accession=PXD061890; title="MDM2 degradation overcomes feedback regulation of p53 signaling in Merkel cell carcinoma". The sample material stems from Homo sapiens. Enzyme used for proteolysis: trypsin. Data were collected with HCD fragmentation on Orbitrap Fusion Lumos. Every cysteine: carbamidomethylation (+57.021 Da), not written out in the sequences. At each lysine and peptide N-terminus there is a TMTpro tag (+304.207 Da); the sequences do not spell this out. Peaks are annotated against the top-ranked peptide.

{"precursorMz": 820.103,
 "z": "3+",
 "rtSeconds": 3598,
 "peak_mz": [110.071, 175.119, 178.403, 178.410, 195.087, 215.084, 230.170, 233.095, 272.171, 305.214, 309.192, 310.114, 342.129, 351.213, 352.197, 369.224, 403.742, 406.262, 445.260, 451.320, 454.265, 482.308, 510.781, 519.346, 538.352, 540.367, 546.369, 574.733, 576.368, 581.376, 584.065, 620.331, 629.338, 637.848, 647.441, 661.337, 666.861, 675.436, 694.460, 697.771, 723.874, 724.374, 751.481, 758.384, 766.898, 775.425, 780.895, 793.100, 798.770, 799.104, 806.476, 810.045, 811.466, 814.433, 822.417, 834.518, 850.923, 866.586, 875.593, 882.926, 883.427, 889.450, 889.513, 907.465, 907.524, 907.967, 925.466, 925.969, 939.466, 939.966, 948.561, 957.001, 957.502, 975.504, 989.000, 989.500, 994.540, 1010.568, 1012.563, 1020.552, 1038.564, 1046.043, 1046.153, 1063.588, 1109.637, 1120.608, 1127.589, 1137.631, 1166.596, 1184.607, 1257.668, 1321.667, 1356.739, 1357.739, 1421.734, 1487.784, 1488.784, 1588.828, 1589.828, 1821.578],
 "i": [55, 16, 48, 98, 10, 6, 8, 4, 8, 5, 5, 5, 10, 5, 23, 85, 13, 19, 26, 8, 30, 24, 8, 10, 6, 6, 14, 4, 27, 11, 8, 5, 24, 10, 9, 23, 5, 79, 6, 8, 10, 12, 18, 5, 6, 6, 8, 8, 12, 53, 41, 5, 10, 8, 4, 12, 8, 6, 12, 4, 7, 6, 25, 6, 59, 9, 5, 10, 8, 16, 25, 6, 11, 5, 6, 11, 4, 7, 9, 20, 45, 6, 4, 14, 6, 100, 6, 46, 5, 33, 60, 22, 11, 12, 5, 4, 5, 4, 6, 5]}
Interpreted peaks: 110.071 [imm H] | 175.119 [y1] | 195.087 [int(HG)] | 215.084 [int(MT-H2O)] | 233.095 [int(MT)] | 272.171 [y2] | 305.214 [whole tag] | 310.114 [int(HGD)] | 351.213 [y3-H2O] | 352.197 [y3-NH3] | 369.224 [y3] | 406.262 [b1] | 482.308 [y4] | 519.346 [b2] | 576.368 [b3] | 581.376 [y5] | 629.338 [y12-CH4SO++] | 637.848 [b9++] | 647.441 [a4] | 661.337 [y12++] | 675.436 [b4] | 694.460 [y6] | 723.874 [b11++] | 724.374 [b11++ 13C] | 751.481 [y7] | 780.895 [b12++] | 798.770 [precursor-CH4SO+++] | 806.476 [b5] | 814.433 [precursor-NH3+++] | 834.518 [y8-CH4SO] | 882.926 [b14++] | 883.427 [y16-H2O++] | 889.513 [b6-H2O] | 907.524 [b6] | 939.466 [b15++] | 939.966 [b15++ 13C] | 948.561 [y9-CH4SO] | 989.000 [b16++] | 989.500 [b16++ 13C] | 1010.568 [a7] | 1012.563 [y9] | 1020.552 [b7-H2O] | 1038.564 [b7] | 1063.588 [y10-CH4SO] | 1109.637 [a8] | 1120.608 [y11-CH4SO] | 1127.589 [y10] | 1137.631 [b8] | 1166.596 [y11-H2O] | 1184.607 [y11] | 1257.668 [y12-CH4SO] | 1321.667 [y12] | 1356.739 [y13-CH4SO] | 1357.739 [y13-CH4SO 13C] | 1487.784 [y14-CH4SO] | 1488.784 [y14-CH4SO 13C] | 1588.828 [y15-CH4SO] | 1589.828 [y15-CH4SO 13C]
Proposed sequence: TIGVMTMVHGDNM[Oxidation]GLVLPPR
Reliability: 99%
Formula: C100[13C]7H181N27[15N]2O30S3
Theoretical neutral mass: 2457.2867 Da
Explained intensity: 69%
Cleavages seen: 19 of 19
Protein: Bifunctional glutamate/proline--tRNA ligase (EPRS1, P07814)
Protein's organism: Homo sapiens